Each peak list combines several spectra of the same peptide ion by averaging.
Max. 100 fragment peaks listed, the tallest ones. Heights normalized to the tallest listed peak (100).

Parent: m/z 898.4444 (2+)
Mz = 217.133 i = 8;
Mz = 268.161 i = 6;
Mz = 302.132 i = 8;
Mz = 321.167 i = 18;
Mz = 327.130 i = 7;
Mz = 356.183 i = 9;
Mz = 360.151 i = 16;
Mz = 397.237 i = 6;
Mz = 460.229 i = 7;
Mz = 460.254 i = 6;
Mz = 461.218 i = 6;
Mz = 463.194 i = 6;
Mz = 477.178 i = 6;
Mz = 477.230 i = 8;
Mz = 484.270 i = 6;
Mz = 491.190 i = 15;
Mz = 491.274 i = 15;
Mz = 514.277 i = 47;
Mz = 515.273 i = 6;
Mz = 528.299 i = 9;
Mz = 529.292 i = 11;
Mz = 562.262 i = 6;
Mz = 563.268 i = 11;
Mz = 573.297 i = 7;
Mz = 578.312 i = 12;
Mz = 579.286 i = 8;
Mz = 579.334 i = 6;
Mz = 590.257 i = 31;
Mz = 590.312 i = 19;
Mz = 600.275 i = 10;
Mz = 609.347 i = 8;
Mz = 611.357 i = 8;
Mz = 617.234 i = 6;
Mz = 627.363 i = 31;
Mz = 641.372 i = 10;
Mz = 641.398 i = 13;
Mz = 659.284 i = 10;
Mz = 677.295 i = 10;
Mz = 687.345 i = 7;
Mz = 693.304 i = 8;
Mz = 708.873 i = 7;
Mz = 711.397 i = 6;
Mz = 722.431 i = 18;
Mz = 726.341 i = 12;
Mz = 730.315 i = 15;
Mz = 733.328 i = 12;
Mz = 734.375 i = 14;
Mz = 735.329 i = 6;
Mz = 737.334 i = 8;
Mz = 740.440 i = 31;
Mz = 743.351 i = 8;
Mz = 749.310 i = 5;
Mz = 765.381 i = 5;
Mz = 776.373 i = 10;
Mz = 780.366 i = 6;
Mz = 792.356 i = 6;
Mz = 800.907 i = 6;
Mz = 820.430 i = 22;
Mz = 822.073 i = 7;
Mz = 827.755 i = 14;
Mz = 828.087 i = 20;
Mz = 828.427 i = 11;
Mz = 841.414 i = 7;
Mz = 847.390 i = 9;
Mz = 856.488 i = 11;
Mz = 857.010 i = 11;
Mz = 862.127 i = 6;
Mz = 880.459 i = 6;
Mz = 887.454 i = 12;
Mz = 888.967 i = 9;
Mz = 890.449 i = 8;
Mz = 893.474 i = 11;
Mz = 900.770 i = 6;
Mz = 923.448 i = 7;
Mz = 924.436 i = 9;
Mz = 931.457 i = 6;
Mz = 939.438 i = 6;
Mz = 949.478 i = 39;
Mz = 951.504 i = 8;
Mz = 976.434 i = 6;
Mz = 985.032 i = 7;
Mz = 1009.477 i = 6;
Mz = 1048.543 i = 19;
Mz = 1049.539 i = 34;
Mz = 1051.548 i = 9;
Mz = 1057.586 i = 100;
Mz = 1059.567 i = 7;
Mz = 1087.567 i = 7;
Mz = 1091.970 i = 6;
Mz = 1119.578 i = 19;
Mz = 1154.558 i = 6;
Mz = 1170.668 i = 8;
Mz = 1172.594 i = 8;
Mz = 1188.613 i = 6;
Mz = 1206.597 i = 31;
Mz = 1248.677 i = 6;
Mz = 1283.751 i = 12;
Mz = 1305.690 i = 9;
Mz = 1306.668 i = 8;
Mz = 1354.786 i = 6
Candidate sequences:
1. MIDMVSAVEELSGLSSK	99%
PTMs: none
Chemical formula: C75H130N18O28S2
Order taken from the database: M1-I2, E10-L11, G13-L14, S15-K17
Assignments: 949.48 y9, 1206.60 y12, 590.26 b5, 820.43 y8, 1048.54 y10, 1119.58 y11, 321.17 y3, 360.15 b3, 730.32 b7-H2O, 491.19 b4, 491.27 y5, 578.31 y6, 776.37 y15++, 677.30 b6, 659.28 b6-H2O, 847.39 b8, 1305.69 y13, 217.13 a2, 463.19 a4, 562.26 a5, 976.43 b9, 1188.61 y12-H2O, 931.46 y9-H2O

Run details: The sample was taken from Zea mays. Dissociation method: CID.